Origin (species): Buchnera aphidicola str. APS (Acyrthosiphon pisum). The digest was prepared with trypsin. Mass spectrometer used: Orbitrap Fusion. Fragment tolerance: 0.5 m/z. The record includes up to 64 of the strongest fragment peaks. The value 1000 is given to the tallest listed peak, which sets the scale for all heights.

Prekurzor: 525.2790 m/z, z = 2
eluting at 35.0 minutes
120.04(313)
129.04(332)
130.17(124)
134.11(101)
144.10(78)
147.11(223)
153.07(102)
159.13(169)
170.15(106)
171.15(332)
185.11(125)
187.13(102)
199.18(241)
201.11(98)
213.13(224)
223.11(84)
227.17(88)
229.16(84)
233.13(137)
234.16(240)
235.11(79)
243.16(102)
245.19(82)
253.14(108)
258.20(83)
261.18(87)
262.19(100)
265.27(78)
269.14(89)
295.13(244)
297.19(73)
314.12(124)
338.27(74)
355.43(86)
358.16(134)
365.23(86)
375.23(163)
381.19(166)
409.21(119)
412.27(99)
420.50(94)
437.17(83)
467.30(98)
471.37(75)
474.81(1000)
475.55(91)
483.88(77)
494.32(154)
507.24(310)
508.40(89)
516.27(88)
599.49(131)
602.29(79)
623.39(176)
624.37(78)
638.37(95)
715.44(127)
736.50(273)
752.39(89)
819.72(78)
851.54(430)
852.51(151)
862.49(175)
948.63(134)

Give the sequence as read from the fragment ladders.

Taking the precursor at m/z 525.2790 with its charge of 2+, we get a neutral mass of 1048.543 Da.

From the C-terminus, the y series, with water plus one proton (19.018) as its origin:
y1 147.11: +128.09 = K/Q
y2 234.16: +87.05 = S
y3 381.19: +147.03 = F
y4 494.32: +113.13 = L/I
y5 623.39: +129.07 = E
y6 736.50: +113.11 = L/I
y7 851.54: +115.04 = D
y8 948.63: +97.09 = P
From the final y ion to the whole peptide (MH+): 100.92 = T

b series, read from the N-terminus, beginning at a proton (1.007):
b2 199.18: +198.17 = a gap that may be P + T, or V + V (this step gives no order)
b3 314.12: +114.94 = D

matched_peptide = TPDLELFSK; calculated_mass = 1048.544 Da. The mass differences alone cannot distinguish L from I or K from Q.

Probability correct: 0.99
Peaks accounted for:
- 120.04: imm F
- 129.04: y1-H2O+
- 147.11: y1+
- 171.15: a2+
- 199.18: b2+
- 234.16: y2+
- 297.19: b3-NH3+
- 314.12: b3+
- 381.19: y3+
- 409.21: b4-H2O+
- 474.81: y8++
- 494.32: y4+
- 516.27: parent-H2O++
- 623.39: y5+
- 624.37: y5+ iso1
- 736.50: y6+
- 851.54: y7+
- 852.51: y7+ iso1
- 948.63: y8+